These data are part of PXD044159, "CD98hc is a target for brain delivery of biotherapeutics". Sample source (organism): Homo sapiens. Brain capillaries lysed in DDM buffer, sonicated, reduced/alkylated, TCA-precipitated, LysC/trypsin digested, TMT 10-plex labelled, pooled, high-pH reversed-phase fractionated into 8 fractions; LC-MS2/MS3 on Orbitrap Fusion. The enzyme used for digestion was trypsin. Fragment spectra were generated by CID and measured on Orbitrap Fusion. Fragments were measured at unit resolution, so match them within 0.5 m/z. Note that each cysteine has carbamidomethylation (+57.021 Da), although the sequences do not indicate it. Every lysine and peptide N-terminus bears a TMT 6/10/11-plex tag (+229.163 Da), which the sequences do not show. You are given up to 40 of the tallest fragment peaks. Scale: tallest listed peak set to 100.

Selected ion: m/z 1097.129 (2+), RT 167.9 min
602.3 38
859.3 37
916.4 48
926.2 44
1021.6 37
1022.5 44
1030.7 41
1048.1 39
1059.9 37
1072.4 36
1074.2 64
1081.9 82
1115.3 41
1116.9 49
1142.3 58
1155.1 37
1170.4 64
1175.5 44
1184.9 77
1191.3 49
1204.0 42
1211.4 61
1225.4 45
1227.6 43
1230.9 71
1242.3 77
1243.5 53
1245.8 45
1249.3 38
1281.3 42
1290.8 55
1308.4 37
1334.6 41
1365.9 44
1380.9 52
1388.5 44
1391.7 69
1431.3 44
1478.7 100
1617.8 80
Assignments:
- 1022.5: y7
- 1334.6: y11
- 1391.7: y12
- 1478.7: y13
- 602.3: b4
- 859.3: b7
- 916.4: b8
- 1617.8: b15
Proposed sequence: ASLTLSGGPSALAFDLSK (confidence 90%)
Mods: only the fixed ones; Molecular formula: C93[13C]8H167N21[15N]2O30; Explained intensity: 22%; Bond coverage: 7 of 17; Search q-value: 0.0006; Protein: Protein PAXX (PAXX, Q9BUH6); Residues: 94-111; Protein's organism: Homo sapiens; Neutral mass: 2192.243 Da